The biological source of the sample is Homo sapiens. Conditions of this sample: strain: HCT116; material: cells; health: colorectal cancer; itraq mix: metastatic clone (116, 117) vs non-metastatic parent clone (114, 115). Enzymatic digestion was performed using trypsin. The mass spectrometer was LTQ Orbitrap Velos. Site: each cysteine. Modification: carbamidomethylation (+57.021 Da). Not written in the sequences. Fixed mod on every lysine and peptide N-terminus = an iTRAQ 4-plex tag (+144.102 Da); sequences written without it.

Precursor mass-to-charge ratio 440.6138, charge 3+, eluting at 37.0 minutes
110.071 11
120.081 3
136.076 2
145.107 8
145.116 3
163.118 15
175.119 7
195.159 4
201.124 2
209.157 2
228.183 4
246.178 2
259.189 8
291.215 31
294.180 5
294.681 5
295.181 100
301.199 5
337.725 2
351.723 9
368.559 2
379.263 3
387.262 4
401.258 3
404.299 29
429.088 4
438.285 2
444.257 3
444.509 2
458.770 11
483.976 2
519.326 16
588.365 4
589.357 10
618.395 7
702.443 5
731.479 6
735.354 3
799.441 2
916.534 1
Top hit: KGDIVDIK (confidence 99%)
Calculated monoisotopic mass: 1318.8186 Da
Precursor mass error: +0.8 ppm
Bonds covered: 6 of 7
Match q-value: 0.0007
Protein's organism: Homo sapiens
Measured neutral mass: 1318.820 Da
Order taken from the database: G2-D3
Peaks accounted for:
145.107,whole tag
209.157,b1(2+)
291.215,y1
295.181,b3(2+)
351.723,b4(2+)
401.258,b5(2+)
404.299,y2
458.770,b6(2+)
519.326,y3
589.357,b3
618.395,y4
702.443,b4
731.479,y5
916.534,b6